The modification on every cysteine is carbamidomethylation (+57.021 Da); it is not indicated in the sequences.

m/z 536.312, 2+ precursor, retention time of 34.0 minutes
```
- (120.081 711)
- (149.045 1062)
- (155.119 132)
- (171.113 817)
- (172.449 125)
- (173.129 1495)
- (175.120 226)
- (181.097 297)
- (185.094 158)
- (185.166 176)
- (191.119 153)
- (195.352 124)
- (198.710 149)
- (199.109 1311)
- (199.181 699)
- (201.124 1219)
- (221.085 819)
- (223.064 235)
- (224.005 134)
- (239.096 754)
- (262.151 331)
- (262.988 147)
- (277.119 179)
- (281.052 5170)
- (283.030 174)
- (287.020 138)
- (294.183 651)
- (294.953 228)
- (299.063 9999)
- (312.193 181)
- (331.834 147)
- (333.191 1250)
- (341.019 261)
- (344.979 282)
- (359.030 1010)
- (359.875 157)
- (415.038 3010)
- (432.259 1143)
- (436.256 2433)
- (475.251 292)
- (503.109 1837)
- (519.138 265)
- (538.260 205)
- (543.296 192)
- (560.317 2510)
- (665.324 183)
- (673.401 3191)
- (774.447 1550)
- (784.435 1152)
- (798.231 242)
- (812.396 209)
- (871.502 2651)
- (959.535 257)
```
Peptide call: LSPTLQVASR - near certain, 99%
Matched intensity: 36%
Species: Homo sapiens
Precursor neutral mass: 1070.609 Da
Explained peaks:
a2 173.129
y1 175.120
b2 201.124
y2 262.151
int. PTL-H2O 294.183
int. PTL 312.193
y3 333.191
y4 432.259
y8++ 436.256
y5-NH3 543.296
y5 560.317
y6 673.401
y7 774.447
y8 871.502

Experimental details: The sample was taken from Homo sapiens. MS/MS fragmentation: HCD.